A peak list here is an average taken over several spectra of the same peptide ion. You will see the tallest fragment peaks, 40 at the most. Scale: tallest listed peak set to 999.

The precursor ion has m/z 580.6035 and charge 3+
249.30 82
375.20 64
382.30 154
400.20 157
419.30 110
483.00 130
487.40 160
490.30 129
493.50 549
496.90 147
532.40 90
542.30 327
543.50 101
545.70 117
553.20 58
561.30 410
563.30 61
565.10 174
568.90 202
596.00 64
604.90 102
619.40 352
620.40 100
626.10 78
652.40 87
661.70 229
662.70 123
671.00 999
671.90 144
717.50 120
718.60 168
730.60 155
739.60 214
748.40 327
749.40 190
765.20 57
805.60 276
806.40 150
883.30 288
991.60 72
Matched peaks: y11^2 = 671.00; y12^3 = 493.50; b9^2 = 561.30; y5 = 619.40; y13^3 = 542.30; y6 = 748.40; y12^2 = 739.60; y9^2 = 565.10; b3 = 400.20; b8^2 = 496.90; y3 = 419.30; b10^2 = 604.90; y5+i = 620.40; y4 = 532.40; b11-H2O^2 = 652.40; b4^2 = 249.30; y8 = 991.60; b10-H2O^2 = 596.00
Peptide matches:
* DFHPDHGWESLLMR, 99%
Mods: none
Elemental formula: C78H110N22O22S
Calculated mass: 1738.7886 Da
Explained intensity: 58%
Backbone bonds with an ion: 10 of 13
Protein: Isocitrate dehydrogenase kinase/phosphatase (aceK, P11071)
Taxon: Escherichia coli

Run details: The material is from Escherichia coli. How were the ions fragmented? By CID. The fragment scans are low resolution (about ±0.5 m/z).